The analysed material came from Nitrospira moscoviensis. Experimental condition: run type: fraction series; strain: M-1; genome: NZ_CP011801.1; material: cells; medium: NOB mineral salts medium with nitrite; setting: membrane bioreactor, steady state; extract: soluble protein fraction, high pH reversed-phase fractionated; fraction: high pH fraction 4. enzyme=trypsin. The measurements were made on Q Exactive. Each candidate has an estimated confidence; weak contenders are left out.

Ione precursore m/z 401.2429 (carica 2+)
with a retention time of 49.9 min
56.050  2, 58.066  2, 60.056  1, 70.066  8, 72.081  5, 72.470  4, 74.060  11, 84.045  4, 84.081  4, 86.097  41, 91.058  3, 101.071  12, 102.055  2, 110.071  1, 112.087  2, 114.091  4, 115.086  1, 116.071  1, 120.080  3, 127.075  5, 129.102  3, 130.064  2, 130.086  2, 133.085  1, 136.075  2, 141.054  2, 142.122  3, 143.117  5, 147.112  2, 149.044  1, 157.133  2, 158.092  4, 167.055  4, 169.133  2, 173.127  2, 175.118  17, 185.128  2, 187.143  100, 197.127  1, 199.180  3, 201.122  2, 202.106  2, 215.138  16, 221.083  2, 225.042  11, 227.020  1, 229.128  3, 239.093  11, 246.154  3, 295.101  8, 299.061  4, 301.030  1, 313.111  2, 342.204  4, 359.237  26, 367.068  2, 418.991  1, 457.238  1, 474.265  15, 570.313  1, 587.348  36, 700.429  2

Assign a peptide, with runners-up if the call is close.
- TLLDLAR, 0.99

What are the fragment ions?
74.060 (a1); 86.097 (immonium L/I); 112.087 (immonium R-NH3); 157.133 (internal LA-CO); 158.092 (y1-NH3); 175.118 (y1); 185.128 (internal LA); 187.143 (a2); 197.127 (b2-H2O); 215.138 (b2); 229.128 (y2-NH3); 246.154 (y2); 342.204 (y6-NH3^2); 359.237 (y3); 457.238 (y4-NH3); 474.265 (y4); 587.348 (y5); 700.429 (y6)